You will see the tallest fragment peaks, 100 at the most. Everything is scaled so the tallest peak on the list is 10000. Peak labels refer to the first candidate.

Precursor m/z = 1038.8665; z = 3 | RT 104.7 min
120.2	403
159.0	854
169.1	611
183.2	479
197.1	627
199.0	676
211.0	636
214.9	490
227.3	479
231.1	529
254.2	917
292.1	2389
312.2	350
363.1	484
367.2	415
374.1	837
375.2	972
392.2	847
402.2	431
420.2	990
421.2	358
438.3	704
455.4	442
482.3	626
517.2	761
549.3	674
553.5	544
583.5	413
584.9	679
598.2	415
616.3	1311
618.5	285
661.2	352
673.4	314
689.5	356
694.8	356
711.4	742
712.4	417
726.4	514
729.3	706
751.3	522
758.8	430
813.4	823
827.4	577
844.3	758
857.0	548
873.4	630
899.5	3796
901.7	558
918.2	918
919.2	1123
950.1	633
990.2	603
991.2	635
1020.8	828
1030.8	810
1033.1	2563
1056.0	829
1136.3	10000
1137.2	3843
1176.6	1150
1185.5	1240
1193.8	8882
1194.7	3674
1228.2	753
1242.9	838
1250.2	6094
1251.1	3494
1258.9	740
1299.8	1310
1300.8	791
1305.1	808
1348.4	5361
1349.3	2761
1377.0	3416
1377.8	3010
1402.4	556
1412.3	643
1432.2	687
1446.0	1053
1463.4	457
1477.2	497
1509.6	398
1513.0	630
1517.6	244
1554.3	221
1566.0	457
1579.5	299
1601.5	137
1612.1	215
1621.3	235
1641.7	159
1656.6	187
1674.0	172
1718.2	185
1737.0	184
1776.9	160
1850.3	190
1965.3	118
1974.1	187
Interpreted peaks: y3 at 375.2; y16^2+ at 901.7; y20^2+ at 1136.3; y21^2+ at 1193.8; y22^2+ at 1250.2; y24^2+ at 1348.4; y24^3+ at 899.5; y25^2+ at 1377.0; y25^3+ at 918.2; y26^2+ at 1412.3; b3 at 292.1; b4 at 363.1; b5 at 420.2; b7 at 616.3; b8 at 729.3; b5-H2O at 402.2; b7-H2O at 598.2; b8-H2O at 711.4; a5 at 392.2; y23^2+ or b24^2+ at 1299.8; precursor-H2O^3+ at 1033.1; imm(F) at 120.2; b5 iso1 at 421.2; b8-H2O iso1 at 712.4
Peptide call: SGFAGPVIDPENEELMLNISSRLQAAVEK
Confidence in the match: high, 90%
Chemical formula: C135H220N36O46S
Precursor error: +2.4 ppm
Matched intensity: 49%
Species: Mus musculus
Observed mass: 3113.578 Da

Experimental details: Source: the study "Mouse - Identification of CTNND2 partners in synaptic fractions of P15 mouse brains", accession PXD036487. Taxonomy: Mus musculus. Recorded for this sample: strain: Swiss; material: brain synaptic membrane fraction; time: postnatal day 15. The proteins underwent trypsin digestion. These are HCD spectra acquired on Orbitrap Fusion. Fragment tolerance: 0.5 m/z.